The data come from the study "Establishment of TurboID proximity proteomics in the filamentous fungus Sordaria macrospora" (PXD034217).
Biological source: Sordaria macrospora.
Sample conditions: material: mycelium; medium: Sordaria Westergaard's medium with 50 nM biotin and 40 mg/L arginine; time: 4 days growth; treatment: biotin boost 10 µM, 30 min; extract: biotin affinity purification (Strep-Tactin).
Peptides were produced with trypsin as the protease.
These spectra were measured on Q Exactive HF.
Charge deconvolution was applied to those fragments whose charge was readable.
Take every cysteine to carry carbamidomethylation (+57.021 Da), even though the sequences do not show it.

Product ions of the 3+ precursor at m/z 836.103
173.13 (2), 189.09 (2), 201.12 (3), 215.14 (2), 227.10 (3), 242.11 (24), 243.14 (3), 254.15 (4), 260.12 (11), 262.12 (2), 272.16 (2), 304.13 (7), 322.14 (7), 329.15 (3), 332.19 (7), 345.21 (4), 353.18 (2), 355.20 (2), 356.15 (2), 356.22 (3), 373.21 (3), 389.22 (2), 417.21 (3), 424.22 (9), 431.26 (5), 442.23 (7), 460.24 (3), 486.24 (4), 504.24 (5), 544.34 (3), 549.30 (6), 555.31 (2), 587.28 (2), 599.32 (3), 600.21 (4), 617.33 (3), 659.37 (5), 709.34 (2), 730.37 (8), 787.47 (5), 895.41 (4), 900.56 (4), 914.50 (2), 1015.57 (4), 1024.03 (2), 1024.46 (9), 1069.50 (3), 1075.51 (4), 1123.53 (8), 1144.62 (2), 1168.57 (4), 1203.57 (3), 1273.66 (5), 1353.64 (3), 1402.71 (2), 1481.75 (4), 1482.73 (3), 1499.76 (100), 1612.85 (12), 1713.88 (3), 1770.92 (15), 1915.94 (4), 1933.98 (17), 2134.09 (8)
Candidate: STAISLYGTLPEEEDIKDIVGQK (0.99)
Theoretical neutral mass: 2505.2850 Da | Bonds covered: 18 of 22 | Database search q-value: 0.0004 | Protein match: Elongation factor 2 (SMACR_00852, A0A8S9A7J5) | Order taken from the database: S1-T2, D15-I16, G21-K23
Peak annotations:
internal IS-CO	173.13
b2	189.09
internal IS	201.12
internal TL	215.14
internal PE	227.10
b3-H2O	242.11
internal AIS-H2O	254.15
b3	260.12
internal AIS	272.16
internal YGT-H2O	304.13
internal YGT	322.14
y3	332.19
a4	345.21
b4-H2O	355.20
internal PEE	356.15
b4	373.21
y4	431.26
b5-H2O	442.23
b5	460.24
y5	544.34
b6-H2O	555.31
internal PEEED	600.21
y6	659.37
y7	787.47
y9	1015.57
y18(2+)	1024.03
y10	1144.62
y11	1273.66
y12	1402.71
y13-H2O	1481.75
y13-NH3	1482.73
y13	1499.76
y14	1612.85
y15	1713.88
y16	1770.92
y17	1933.98
y19	2134.09